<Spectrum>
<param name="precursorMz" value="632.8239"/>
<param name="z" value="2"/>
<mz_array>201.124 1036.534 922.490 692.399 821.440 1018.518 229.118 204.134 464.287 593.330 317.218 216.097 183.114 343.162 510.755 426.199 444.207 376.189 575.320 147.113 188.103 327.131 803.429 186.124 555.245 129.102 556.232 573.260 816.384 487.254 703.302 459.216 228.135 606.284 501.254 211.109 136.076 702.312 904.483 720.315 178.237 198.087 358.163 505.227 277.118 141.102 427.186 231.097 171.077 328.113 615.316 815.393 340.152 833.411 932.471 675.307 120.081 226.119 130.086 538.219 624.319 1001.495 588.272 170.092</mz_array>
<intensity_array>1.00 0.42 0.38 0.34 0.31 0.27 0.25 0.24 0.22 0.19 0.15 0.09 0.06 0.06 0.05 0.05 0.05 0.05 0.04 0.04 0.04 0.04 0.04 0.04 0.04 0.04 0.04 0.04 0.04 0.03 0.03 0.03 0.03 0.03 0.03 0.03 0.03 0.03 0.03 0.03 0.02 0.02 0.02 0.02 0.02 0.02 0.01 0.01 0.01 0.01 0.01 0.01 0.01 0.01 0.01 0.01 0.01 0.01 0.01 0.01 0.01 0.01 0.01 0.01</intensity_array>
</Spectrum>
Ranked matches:
- DLNTEVEFLGK | 99%
Calculated monoisotopic mass: 1263.6347 Da; Error: -1.1 ppm; Intensity explained: 86%; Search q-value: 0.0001
Annotation:
201.124 a2
1036.534 y9
922.490 y8
692.399 y6
821.440 y7
1018.518 y9-18
229.118 b2
204.134 y2
464.287 y4
593.330 y5
317.218 y3
216.097 int NT
343.162 b3
426.199 b4-18
444.207 b4
376.189 int VEF
147.113 y1
188.103 int NT-28
803.429 y7-18
186.124 y2-18
555.245 b5-18
129.102 y1-18
228.135 int LN
211.109 b2-18
904.483 y8-18
198.087 int NT-18
358.163 int EVE
505.227 int EVEF
277.118 int EF
427.186 b4-17
231.097 int TE
340.152 int EVE-18
120.081 Imm-F
130.086 y1-17

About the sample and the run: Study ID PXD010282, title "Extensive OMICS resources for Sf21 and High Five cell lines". Organisms in this study: Spodoptera frugiperda and Trichoplusia ni. Sample conditions: strain: High Five; material: cells; extract: tryptic peptides, high pH reversed-phase prefractionated; method: MaxQuant Andromeda peak list, HCD FTMS. Digested with trypsin. These are deconvoluted peaks, so an ion of higher charge, the precursor included, can appear at its 1+ m/z.